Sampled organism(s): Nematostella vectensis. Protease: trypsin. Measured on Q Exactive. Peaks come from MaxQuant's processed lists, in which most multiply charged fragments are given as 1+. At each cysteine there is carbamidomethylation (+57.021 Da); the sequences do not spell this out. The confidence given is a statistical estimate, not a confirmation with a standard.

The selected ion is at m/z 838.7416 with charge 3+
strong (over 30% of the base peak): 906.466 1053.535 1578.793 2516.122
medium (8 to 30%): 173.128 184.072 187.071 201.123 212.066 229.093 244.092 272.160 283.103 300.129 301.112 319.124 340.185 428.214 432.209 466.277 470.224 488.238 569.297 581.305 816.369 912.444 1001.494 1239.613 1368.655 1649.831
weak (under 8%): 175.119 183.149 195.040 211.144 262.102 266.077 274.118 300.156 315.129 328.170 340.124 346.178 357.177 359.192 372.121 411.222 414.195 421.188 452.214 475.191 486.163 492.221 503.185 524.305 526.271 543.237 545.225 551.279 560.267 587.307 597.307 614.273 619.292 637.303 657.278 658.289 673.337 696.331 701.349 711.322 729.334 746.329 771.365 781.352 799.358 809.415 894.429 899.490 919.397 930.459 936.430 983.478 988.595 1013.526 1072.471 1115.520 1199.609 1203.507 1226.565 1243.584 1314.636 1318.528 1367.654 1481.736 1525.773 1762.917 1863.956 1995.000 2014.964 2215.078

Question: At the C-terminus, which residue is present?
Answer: R (arginine).

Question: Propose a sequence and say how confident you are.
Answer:
#1 NNAGYMTLAPLEWFPLDDYKR	0.99

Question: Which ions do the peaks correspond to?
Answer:
- y12, 1578.793
- y7, 906.466
- y8, 1053.535
- y13, 1649.831
- b2, 229.093
- y9, 1239.613
- int(PLE), 340.185
- b2-17, 212.066
- y10, 1368.655
- b3, 300.129
- y4, 581.305
- y3, 466.277
- b3-17, 283.103
- int(PL-28), 183.149
- y16, 1995.000
- y5, 696.331
- b4-17, 340.124
- y15, 1863.956
- b9-17, 919.397
- int(PL), 211.144
- int(MTL-18), 328.170
- y1, 175.119
- int(PLEWF), 673.337
- y11, 1481.736
- y14, 1762.917
- y6, 809.415
- b9, 936.430
- y18, 2215.078
- int(MTL), 346.178
- int(APLE), 411.222
- b5-17, 503.185

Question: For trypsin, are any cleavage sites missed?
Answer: It contains 1, located after K20.

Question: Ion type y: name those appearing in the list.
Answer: y1, y3, y4, y5, y6, y7, y8, y9, y10, y11, y12, y13, y14, y15, y16 and y18.

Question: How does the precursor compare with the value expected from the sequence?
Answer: Calculated m/z 838.7423 implies an error of -0.8 ppm.

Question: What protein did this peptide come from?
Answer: Uncharacterized protein (NEMVEDRAFT_v1g214506, A7SME4), residues 131 to 151; the same sequence is also encoded elsewhere (other genes: 4).